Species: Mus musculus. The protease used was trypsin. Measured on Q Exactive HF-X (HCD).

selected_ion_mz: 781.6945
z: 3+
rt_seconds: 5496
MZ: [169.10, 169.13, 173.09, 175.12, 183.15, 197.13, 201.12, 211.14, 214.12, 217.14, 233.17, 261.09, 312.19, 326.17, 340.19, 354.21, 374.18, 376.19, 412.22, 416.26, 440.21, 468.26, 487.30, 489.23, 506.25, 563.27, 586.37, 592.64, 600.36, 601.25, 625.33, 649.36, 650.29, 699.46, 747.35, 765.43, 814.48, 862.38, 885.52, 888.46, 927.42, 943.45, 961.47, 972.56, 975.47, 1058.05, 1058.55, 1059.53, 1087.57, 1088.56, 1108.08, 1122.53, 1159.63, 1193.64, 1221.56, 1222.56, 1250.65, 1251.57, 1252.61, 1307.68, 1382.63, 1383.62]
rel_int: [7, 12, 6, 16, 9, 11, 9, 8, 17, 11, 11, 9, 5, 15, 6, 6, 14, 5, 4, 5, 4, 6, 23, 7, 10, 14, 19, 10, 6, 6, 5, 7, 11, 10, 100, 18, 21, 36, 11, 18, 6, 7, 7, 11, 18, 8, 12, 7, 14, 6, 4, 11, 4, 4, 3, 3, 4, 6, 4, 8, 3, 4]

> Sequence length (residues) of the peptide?
The peptide has 21 residues.

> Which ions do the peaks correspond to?
506.25 (y4) | 563.27 (y5 +G) | 650.29 (y6 +S) | 747.35 (y7 +P) | 374.18 (y7(2+)) | 862.38 (y8 +D) | 975.47 (y9 +L) | 1122.53 (y10 +F) | 1251.57 (y11 +E) | 1382.63 (y12 +M) | 214.12 (b2 +VN) | 961.47 (b9) | 1221.56 (b11 +ME) | 943.45 (b9-18) | 326.17 (internal-PVE) | 376.19 (internal-FLD) | 440.21 (internal-NPVE) | 489.23 (internal-PVEY) | 601.25 (internal-PSGPMM) | 1222.56 (b11 13C) | 1383.62 (y12 13C)

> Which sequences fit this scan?
1. VNPVEYSTAMEFLDPSGPMMK (confidence 99%)

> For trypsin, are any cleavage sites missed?
Missed cleavages: none.

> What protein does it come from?
Sphingomyelin phosphodiesterase 4 (Smpd4, Q6ZPR5), residues 75 to 95.

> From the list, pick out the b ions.
b2, b9 and b11.

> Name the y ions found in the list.
y4, y5, y6, y7, y8, y9, y10, y11 and y12.